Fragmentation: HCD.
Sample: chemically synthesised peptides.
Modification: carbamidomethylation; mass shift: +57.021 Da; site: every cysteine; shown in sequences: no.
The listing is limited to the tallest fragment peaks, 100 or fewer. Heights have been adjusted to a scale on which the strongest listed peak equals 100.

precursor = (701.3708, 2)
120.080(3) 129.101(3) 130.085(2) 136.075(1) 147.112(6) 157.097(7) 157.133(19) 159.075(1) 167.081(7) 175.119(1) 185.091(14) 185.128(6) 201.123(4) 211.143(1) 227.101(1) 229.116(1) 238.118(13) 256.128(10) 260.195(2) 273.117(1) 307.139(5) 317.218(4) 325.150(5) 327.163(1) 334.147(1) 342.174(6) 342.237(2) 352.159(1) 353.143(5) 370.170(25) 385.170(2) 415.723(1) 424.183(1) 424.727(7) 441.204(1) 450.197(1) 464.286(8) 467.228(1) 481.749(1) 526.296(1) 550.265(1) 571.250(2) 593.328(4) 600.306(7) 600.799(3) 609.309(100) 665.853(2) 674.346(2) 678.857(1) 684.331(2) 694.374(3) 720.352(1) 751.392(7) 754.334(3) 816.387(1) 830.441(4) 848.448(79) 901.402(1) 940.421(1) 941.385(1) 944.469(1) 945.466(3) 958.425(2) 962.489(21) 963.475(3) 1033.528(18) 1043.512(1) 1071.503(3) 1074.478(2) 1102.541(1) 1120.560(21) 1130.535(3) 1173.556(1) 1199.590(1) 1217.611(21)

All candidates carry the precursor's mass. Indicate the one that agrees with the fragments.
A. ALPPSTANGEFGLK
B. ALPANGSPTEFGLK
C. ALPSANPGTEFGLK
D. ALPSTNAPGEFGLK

Candidate C. b and y ions matched: 10 for A, 11 for B, 17 for C and 11 for D.

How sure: very strong
Matched peaks: {"y1": 147.112, "y2": 260.195, "y3": 317.218, "y4": 464.286, "y5": 593.328, "y6": 694.374, "y7": 751.392, "y8": 848.448, "y8 2+": 424.727, "y9": 962.489, "y9 2+": 481.749, "y10": 1033.528, "y11": 1120.560, "y12": 1217.611, "y12 2+": 609.309, "y13 2+": 665.853, "b2": 185.128, "y1-H2O": 129.101, "y1-NH3": 130.085, "y8-H2O": 830.441, "y8-H2O 2+": 415.723, "y9-NH3": 945.466, "y11-H2O": 1102.541, "y12-H2O": 1199.590, "y12-H2O 2+": 600.306, "y12-NH3 2+": 600.799, "a2": 157.133, "int(PS-CO)": 157.097, "int(SA)": 159.075, "int(PS-H2O)": 167.081, "int(PS)": 185.091, "int(LP)": 211.143, "int(PSA-H2O)": 238.118, "int(PSA)": 256.128, "int(SAN)": 273.117, "int(PSAN)": 370.170, "int(PGTE)": 385.170, "imm. F": 120.080}